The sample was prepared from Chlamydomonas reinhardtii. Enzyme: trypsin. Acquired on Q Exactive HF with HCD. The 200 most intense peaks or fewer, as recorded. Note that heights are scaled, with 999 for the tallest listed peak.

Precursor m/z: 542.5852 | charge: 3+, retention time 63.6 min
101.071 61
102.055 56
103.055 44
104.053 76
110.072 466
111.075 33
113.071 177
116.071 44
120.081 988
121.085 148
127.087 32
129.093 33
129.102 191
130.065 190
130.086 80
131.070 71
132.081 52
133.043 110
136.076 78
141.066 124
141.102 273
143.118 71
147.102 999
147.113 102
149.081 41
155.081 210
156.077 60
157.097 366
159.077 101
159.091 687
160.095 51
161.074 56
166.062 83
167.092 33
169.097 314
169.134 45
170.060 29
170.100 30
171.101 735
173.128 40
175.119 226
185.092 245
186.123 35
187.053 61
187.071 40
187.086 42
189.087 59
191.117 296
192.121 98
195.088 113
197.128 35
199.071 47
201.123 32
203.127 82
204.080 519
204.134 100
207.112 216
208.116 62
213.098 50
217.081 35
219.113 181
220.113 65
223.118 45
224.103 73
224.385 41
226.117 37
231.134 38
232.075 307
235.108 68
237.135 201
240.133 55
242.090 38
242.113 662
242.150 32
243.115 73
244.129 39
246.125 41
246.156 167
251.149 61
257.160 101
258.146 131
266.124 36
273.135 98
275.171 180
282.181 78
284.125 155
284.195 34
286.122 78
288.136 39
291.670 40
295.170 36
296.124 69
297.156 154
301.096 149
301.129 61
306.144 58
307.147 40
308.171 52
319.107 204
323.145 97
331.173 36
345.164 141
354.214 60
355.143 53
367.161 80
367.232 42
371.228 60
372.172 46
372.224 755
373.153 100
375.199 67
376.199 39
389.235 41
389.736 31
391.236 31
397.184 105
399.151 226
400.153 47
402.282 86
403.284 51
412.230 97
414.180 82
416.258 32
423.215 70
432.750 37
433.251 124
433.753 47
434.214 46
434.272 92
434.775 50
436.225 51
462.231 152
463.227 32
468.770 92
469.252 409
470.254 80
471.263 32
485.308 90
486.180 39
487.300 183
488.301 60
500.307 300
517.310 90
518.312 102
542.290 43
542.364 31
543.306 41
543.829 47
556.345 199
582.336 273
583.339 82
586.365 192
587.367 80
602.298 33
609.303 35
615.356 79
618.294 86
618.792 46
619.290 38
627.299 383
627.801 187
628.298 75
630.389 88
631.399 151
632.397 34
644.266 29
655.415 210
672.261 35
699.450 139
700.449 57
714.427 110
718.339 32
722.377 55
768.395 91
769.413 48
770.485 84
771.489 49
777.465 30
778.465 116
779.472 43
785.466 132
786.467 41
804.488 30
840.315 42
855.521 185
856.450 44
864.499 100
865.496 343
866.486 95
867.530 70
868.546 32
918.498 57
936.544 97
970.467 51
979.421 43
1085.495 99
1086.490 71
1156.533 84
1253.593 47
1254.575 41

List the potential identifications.
SPGMPADDSWLGHQK
Reliability: 99%

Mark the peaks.
101.071 is imm Q; 104.053 is imm M; 110.072 is imm H; 111.075 is imm H iso1; 129.102 is y(1)-H2O+; 130.086 is y(1)-NH3+; 147.113 is y(1)+; 157.097 is a(2)+; 159.091 is imm W; 160.095 is imm W iso1; 185.092 is b(2)+; 224.103 is b(3)-H2O+; 242.113 is b(3)+; 243.115 is b(3)+ iso1; 257.160 is y(2)-H2O+; 258.146 is y(2)-NH3+; 275.171 is y(2)+; 284.125 is internal-PAD; 286.122 is internal-PGM; 291.670 is y(5)++; 308.171 is internal-LGH; 323.145 is internal-GHQ; 355.143 is b(4)-H2O+; 373.153 is b(4)+; 399.151 is internal-PADD; 400.153 is internal-PADD iso1; 412.230 is y(3)+; 469.252 is y(4)+; 470.254 is y(4)+ iso1; 486.180 is internal-PADDS; 582.336 is y(5)+; 583.339 is y(5)+ iso1; 618.294 is y(11)-H2O++; 618.792 is y(11)-H2O++ iso1; 619.290 is y(11)-H2O++ iso2; 627.299 is y(11)++; 627.801 is y(11)++ iso1; 628.298 is y(11)++ iso2; 672.261 is internal-PADDSW; 840.315 is b(9)-H2O+; 970.467 is y(8)+; 1085.495 is y(9)+; 1086.490 is y(9)+ iso1; 1156.533 is y(10)+; 1253.593 is y(11)+

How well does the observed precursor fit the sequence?
Theory gives m/z 542.5841; the error is then +2.1 ppm.

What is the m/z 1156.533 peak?
That's y(10)+ at m/z 1156.533, in other words the last 10 residues (ADDSWLGHQK), charge 1+.

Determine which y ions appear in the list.
y1, y2, y3, y4, y5, y8, y9, y10 and y11.

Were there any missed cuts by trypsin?
Missed sites: 0.